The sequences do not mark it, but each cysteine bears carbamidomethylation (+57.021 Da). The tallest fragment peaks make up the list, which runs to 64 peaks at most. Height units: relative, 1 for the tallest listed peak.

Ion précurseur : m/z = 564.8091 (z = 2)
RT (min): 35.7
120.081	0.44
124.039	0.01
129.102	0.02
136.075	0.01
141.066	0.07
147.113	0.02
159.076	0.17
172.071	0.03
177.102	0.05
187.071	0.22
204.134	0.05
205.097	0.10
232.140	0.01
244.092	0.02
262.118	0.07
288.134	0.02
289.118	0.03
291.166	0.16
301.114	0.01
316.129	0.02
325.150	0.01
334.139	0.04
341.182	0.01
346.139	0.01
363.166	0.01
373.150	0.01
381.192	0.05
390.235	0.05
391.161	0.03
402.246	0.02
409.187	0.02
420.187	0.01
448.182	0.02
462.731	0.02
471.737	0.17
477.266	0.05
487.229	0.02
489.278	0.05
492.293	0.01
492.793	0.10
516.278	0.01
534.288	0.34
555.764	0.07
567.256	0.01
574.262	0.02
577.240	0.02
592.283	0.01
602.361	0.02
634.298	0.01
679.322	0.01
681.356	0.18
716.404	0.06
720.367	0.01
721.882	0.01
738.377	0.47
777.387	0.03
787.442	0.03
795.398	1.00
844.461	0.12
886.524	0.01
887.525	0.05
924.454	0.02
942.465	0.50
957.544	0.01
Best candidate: GNLGANLSGLGR
Certainty: 90%
Elemental formula: C46H81N17O16; Monoisotopic mass: 1127.6047 Da; Share of listed intensity explained: 7%; Order not fixed by the main ion series: G1-N2, G9-L10, G11-R12
Assignments: 844.461: y9 | 716.404: y7 | 489.278: y5 | 172.071: b2 | 787.442: y8 | 602.361: y6 | 402.246: y4 | 325.150: b4-NH3 | 232.140: y2 | 957.544: y10

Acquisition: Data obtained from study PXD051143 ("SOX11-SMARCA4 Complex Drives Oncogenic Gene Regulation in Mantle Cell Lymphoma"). The sample is from Homo sapiens. Conditions of this sample: strain: JVM2; material: nuclear protein extract; genotype: BioID2-SOX11 fusion; treatment: doxycycline 0.1 ug/mL and biotin 50 uM; time: 24 h; extract: streptavidin pull-down of biotinylated proteins. The peptides result from digestion with trypsin. Fragment spectra were generated by HCD and measured on Orbitrap Fusion Lumos.